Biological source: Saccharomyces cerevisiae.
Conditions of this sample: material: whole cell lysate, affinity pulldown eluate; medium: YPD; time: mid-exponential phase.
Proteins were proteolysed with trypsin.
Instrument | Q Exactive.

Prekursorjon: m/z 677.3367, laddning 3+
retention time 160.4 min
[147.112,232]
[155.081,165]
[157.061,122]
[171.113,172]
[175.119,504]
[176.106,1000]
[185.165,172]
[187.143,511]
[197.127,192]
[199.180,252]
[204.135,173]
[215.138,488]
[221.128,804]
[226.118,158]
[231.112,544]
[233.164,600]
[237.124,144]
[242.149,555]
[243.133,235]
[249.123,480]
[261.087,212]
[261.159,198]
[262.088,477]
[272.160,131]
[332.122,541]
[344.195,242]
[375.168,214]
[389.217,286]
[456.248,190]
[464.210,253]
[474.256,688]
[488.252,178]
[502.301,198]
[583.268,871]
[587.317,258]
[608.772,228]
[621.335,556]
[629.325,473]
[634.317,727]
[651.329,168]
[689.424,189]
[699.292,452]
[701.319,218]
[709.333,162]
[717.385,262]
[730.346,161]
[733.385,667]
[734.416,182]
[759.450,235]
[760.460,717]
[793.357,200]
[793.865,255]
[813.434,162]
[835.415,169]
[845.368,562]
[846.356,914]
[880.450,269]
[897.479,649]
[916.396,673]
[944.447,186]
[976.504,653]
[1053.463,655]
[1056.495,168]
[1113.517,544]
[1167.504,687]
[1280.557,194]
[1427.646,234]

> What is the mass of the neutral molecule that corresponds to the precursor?
2028.988 Da, from (m/z − 1.00728) × 3.

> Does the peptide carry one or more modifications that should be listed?
The answer is no.

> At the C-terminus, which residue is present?
Arginine (R)

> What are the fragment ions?
y1 +R	175.119
y4 +YMN	583.268
y6 +FD	845.368
y7 +A	916.396
y8 +H	1053.463
y9 +N	1167.504
y11 +FL	1427.646
b2 +FT	249.123
b2-H2O	231.112
b3-H2O	344.195
a2	221.128
int. IGA	242.149
int. TIG	272.160
int. GAIF	389.217

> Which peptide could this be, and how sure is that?
  FTIGAIFLNHAFDYMNR, near certain

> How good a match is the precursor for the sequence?
The calculated m/z comes out at 677.3366, for an error of +0.1 ppm.